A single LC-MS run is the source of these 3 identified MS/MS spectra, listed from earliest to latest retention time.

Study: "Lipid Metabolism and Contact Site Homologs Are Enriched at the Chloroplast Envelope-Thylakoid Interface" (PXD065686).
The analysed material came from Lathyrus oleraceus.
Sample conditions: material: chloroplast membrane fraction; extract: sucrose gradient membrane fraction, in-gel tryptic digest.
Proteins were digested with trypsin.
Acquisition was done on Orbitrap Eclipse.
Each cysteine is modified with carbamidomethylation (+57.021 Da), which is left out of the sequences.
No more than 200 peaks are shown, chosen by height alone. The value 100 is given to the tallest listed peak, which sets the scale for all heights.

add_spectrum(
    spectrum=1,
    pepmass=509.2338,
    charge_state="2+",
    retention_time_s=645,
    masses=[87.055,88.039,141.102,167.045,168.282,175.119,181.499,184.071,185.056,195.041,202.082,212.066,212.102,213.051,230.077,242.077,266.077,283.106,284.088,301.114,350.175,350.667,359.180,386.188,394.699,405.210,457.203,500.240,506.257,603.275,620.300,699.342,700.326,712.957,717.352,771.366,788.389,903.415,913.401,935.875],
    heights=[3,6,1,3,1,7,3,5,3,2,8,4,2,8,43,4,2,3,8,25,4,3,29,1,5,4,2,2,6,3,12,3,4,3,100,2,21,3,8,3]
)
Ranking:
1. NDAPNTTER (firm, 99%)
Labelled peaks:
mz,ion
87.055,a1
88.039,immonium D
175.119,y1
202.082,a2
212.066,b2-H2O
212.102,internal-PN
213.051,b2-NH3
230.077,b2
283.106,b3-H2O
284.088,b3-NH3
301.114,b3
350.175,y6-H2O++
350.667,y6-NH3++
359.180,y6++
386.188,y7-NH3++
394.699,y7++
405.210,y3
506.257,y4
603.275,y5-NH3
620.300,y5
699.342,y6-H2O
700.326,y6-NH3
717.352,y6
771.366,y7-NH3
788.389,y7
903.415,y8

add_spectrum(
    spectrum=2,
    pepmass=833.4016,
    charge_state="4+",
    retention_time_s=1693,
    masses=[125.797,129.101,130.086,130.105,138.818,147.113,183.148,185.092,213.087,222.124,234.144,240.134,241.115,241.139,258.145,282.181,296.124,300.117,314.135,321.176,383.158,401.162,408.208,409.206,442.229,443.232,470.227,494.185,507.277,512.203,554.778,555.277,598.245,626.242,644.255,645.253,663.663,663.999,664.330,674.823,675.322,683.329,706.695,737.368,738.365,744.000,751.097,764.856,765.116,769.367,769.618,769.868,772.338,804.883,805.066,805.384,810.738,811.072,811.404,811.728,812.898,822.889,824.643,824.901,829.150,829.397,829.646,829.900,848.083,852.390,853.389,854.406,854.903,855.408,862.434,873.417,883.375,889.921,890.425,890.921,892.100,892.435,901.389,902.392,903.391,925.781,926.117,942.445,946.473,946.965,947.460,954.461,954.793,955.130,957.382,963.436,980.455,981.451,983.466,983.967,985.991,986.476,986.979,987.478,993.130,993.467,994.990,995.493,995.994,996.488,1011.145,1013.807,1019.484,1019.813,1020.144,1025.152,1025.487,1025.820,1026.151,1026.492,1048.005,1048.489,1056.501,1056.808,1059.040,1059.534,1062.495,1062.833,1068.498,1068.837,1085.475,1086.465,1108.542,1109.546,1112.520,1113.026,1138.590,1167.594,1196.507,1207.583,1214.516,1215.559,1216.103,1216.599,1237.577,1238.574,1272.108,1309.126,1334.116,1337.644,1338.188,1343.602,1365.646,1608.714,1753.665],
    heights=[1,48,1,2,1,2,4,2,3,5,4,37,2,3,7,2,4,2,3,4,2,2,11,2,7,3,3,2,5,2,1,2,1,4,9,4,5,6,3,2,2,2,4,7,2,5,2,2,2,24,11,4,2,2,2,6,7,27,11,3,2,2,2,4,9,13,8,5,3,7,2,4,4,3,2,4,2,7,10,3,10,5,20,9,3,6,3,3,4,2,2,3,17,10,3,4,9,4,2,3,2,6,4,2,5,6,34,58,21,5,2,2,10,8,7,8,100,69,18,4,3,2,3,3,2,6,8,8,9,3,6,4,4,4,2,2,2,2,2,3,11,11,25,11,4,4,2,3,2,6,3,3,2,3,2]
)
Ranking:
1. KEPDSTGGEPSEKPIAVNEQEKQDTEVSSSK (firm, 99%)
Labelled peaks:
mz,ion
129.101,y1-H2O
130.086,y1-NH3
130.105,y1-H2O isotope
147.113,y1
234.144,y2
240.134,b2-H2O
241.115,b2-NH3
241.139,b2-H2O isotope
258.145,b2
282.181,internal-PIA
296.124,internal-EPS-H2O
300.117,internal-PDS
314.135,internal-EPS
321.176,y3
408.208,y4
442.229,a4
443.232,a4 isotope
470.227,b4
507.277,y5
554.778,y10++
555.277,y10++ isotope
663.663,y18+++
663.999,y18+++ isotope
664.330,y18+++ 2nd isotope
674.823,y12-NH3++
675.322,y12-NH3++ isotope
683.329,y12++
737.368,y7
738.365,y7 isotope
772.338,b8
810.738,y22+++
829.150,parent-NH3++++
829.397,parent-NH3++++ isotope
829.646,parent-NH3++++ 2nd isotope
829.900,parent-NH3++++ 3rd isotope
852.390,y8
853.389,y8 isotope
854.406,y15++
854.903,y15++ isotope
855.408,y15++ 2nd isotope
883.375,b9-H2O
889.921,y16++
890.425,y16++ isotope
890.921,y16++ 2nd isotope
901.389,b9
902.392,b9 isotope
903.391,b9 2nd isotope
946.473,y17++
954.461,y27+++
963.436,y9-NH3
980.455,y9
981.451,y9 isotope
983.466,b19++
983.967,b19++ isotope
985.991,y18-H2O++
986.476,y18-NH3++
986.979,y18-NH3++ isotope
987.478,y18-NH3++ 2nd isotope
994.990,y18++
995.493,y18++ isotope
995.994,y18++ 2nd isotope
996.488,y18++ 3rd isotope
1025.152,y29+++
1059.040,y19++
1085.475,b11
1108.542,y10
1109.546,y10 isotope
1196.507,b12-H2O
1214.516,b12
1237.577,y11
1238.574,y11 isotope
1365.646,y12

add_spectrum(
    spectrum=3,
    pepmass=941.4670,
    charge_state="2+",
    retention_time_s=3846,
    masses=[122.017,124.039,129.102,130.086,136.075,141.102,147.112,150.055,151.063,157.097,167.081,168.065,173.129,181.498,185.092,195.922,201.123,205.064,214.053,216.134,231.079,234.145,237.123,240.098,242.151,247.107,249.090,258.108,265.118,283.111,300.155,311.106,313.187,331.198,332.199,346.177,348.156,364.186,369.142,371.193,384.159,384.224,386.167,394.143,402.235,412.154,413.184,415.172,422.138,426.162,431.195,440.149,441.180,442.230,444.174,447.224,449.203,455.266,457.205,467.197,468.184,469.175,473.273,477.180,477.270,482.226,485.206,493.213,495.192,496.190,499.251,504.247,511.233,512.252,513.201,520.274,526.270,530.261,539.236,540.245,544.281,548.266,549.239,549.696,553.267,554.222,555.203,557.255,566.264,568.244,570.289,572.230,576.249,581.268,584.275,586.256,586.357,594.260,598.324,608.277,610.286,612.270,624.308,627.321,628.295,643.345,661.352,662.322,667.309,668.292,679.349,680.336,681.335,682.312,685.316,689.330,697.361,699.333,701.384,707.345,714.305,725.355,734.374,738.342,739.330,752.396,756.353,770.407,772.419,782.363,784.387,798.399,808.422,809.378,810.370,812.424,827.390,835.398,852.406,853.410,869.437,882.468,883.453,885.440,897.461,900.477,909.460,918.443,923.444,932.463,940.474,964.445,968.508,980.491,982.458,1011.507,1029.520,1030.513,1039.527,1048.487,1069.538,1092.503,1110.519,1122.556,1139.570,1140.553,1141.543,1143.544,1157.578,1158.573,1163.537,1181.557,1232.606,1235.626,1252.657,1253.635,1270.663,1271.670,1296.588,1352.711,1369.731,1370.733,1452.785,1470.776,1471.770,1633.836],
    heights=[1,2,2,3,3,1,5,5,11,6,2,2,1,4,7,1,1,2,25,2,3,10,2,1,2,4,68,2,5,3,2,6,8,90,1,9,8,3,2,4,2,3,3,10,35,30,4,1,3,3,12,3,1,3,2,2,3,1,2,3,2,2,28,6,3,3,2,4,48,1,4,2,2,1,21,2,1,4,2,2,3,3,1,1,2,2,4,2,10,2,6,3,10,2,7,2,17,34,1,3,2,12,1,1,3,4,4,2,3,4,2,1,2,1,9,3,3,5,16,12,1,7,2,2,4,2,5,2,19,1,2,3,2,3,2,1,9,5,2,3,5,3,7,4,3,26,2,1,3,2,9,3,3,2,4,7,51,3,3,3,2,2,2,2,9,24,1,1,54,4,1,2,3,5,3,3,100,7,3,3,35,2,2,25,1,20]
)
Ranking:
1. TM[Oxidation]YTVLQEQADIAAPSK (firm, 99%)
Labelled peaks:
mz,ion
129.102,y1-H2O
130.086,y1-NH3
136.075,immonium Y
147.112,y1
173.129,internal-TV-CO
185.092,b2-CH4SO
201.123,internal-TV
216.134,y2-H2O
231.079,b2-H2O
234.145,y2
237.123,internal-YT-CO
240.098,internal-QE-H2O
242.151,internal-LQ
247.107,internal-YT-H2O
249.090,b2
258.108,internal-QE
265.118,internal-YT
283.111,internal-M[Oxidation]Y-CO
300.155,internal-ADI
311.106,internal-M[Oxidation]Y
313.187,y3-H2O
331.198,y3
332.199,y3 isotope
346.177,internal-YTV-H2O
348.156,b3-CH4SO
364.186,internal-YTV
371.193,internal-LQE
384.159,a3
384.224,y4-H2O
386.167,internal-QEQ
394.143,b3-H2O
402.235,y4
412.154,b3
442.230,y9-NH3++
444.174,internal-EQAD
449.203,b4-CH4SO
455.266,y5-H2O
457.205,internal-QEQA
473.273,y5
477.270,internal-YTVL
485.206,a4
495.192,b4-H2O
496.190,b4-H2O isotope
499.251,internal-LQEQ
513.201,b4
570.289,y11-H2O++
584.275,a5
586.357,y6
594.260,b5-H2O
612.270,b5
627.321,y12-NH3++
661.352,b6-CH4SO
697.361,a6
701.384,y7
707.345,b6-H2O
725.355,b6
772.419,y8
808.422,y15-H2O++
835.398,b7-H2O
853.410,b7
882.468,y9-H2O
883.453,y9-NH3
900.477,y9
932.463,parent-H2O++
964.445,b8-H2O
982.458,b8
1011.507,y10-H2O
1029.520,y10
1092.503,b9-H2O
1110.519,b9
1139.570,y11-H2O
1140.553,y11-NH3
1157.578,y11
1158.573,y11 isotope
1163.537,b10-H2O
1181.557,b10
1252.657,y12-H2O
1253.635,y12-NH3
1270.663,y12
1271.670,y12 isotope
1296.588,b11
1352.711,y13-NH3
1369.731,y13
1370.733,y13 isotope
1470.776,y14
1471.770,y14 isotope
1633.836,y15